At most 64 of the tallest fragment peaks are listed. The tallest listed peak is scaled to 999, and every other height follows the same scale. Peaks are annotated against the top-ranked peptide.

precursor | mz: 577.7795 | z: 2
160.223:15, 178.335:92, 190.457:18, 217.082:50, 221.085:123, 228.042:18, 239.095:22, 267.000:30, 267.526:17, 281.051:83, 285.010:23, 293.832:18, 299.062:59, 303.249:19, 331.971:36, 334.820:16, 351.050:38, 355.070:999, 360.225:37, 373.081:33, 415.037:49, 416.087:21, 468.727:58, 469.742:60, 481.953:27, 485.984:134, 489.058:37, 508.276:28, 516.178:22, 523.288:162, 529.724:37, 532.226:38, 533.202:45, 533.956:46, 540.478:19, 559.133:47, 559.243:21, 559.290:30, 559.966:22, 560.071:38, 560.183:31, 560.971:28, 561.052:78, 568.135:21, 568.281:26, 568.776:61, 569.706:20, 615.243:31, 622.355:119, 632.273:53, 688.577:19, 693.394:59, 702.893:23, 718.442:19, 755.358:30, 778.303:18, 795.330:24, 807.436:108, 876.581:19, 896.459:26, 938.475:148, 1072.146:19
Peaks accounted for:
360.225: y3
523.288: y4
622.355: y5
693.394: y6
807.436: y7
938.475: y8
469.742: y8^2
217.082: b2
533.202: b5
632.273: b6
795.330: b7
516.178: b5-NH3
615.243: b6-NH3
778.303: b7-NH3
568.776: prec-H2O^2
Possible identities:
#1 SEMNAVYNVK 0.99
Formula: C49H79N13O17S
Calculated mass: 1153.5438 Da
Mass error: +0.6 ppm
Backbone bonds with an ion: 6 of 9
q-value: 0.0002
Observed mass: 1153.544 Da

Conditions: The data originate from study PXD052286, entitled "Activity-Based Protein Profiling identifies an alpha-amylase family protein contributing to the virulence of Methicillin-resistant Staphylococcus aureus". Organism: Staphylococcus aureus. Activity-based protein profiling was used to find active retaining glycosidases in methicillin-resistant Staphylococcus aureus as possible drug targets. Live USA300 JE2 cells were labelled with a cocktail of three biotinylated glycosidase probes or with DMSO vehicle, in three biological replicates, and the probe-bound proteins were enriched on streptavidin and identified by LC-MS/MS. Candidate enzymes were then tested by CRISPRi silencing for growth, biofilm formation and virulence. Sample details: strain: USA300 JE2; material: cells; medium: tryptic soy agar with 100 mM MgCl2; time: 24 h growth; extract: streptavidin enrichment of probe-labelled proteins. Protein digestion was performed with trypsin. Tandem mass spectra were obtained on LTQ Orbitrap by means of CID fragmentation.